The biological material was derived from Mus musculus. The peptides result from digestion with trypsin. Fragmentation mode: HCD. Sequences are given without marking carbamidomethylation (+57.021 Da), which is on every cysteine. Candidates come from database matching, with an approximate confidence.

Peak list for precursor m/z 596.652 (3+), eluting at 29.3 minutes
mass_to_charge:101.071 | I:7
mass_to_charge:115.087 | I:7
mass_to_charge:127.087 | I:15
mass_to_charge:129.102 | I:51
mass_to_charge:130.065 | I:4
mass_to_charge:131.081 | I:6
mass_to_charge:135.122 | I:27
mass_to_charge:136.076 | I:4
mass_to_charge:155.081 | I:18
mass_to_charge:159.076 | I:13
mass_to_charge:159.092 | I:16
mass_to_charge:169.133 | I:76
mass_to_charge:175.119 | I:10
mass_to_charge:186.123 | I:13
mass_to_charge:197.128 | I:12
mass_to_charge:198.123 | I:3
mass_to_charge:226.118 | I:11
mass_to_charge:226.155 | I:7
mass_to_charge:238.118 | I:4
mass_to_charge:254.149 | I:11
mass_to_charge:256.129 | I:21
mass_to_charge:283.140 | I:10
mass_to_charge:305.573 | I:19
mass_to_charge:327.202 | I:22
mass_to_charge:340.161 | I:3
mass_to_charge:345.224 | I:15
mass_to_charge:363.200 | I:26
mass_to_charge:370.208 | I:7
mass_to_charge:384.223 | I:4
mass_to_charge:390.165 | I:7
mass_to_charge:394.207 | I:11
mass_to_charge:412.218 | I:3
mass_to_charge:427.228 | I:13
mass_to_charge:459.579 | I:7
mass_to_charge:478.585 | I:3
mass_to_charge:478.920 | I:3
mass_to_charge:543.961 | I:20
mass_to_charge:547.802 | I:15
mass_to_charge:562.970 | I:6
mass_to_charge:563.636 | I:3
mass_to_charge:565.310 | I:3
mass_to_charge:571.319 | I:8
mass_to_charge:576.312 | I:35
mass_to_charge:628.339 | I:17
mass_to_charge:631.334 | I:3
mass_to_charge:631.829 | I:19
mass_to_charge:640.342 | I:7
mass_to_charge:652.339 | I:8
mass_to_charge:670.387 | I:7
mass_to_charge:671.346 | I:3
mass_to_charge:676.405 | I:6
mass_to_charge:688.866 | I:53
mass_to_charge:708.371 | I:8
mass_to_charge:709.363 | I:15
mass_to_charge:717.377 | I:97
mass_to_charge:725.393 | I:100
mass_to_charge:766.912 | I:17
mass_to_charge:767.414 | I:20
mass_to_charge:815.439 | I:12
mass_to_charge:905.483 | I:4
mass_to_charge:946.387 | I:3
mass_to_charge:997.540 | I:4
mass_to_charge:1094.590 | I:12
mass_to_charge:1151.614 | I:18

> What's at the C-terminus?
Arginine, written R.

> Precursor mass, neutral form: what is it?
1786.934 Da. Working: subtract the proton mass 1.00728 from the m/z, then multiply by 3.

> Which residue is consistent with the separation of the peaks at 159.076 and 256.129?
The spacing of 97.053 matches proline (P), whose residue mass is 97.053.

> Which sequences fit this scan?
TGPVGPQGPSGKPGPEGLR
Match probability: 99%
Competing matches: none found

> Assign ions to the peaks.
m/z 101.071: immonium Q
m/z 127.087: internal GP-CO
m/z 131.081: a2
m/z 155.081: internal GP
m/z 159.076: b2
m/z 169.133: internal PV-CO
m/z 175.119: y1
m/z 186.123: internal GK
m/z 197.128: internal PV
m/z 198.123: internal PQ-CO
m/z 226.118: internal PQ
m/z 226.155: internal KP
m/z 238.118: b3-H2O
m/z 254.149: internal GPV
m/z 256.129: b3
m/z 283.140: internal GPQ
m/z 340.161: internal GPQG
m/z 345.224: y3
m/z 363.200: y7++
m/z 370.208: internal PSGK
m/z 384.223: a5
m/z 394.207: b5-H2O
m/z 412.218: b5
m/z 543.961: y17+++
m/z 547.802: y11++
m/z 562.970: y18+++
m/z 571.319: y5
m/z 576.312: y12++
m/z 628.339: y6
m/z 631.334: y13-H2O++
m/z 631.829: y13-NH3++
m/z 640.342: y13++
m/z 688.866: y14++
m/z 708.371: y7-NH3
m/z 717.377: y15++
m/z 725.393: y7
m/z 766.912: y16++
m/z 767.414: y16++ isotope
m/z 815.439: y17++
m/z 997.540: y10
m/z 1094.590: y11
m/z 1151.614: y12